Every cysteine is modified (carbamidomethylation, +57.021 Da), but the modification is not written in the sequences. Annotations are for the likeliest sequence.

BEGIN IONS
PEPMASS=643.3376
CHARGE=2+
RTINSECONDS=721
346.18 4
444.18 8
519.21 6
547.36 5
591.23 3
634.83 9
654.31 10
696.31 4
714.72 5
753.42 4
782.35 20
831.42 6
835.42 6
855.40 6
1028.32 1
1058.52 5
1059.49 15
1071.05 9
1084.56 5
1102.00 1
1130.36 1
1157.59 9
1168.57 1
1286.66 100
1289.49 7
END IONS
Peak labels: 654.31 y6, 782.35 y8, 1058.52 y10, 1157.59 y11, 831.42 b8-17, 634.83 precursor-17^2
Best match: KVYIAGESYAGK [fairly confident, 90%]
Chemical formula: C59H92N14O18
Mass error: -8.4 ppm
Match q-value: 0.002
Source protein: Carboxypeptidase (PDIGIT_LOCUS6610, A0A9W4UCM6)
Protein positions: 206-217
Neutral mass: 1284.661 Da
Order not fixed by the main ion series: Y3-I4, A5-G6, E7-K12

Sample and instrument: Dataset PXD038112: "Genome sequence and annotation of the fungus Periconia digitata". The biological source of the sample is Periconia digitata. Experimental condition: strain: Y3 (CNCM I-4278); material: mycelium. Proteins were proteolysed with trypsin. For these measurements the instrument was timsTOF Pro.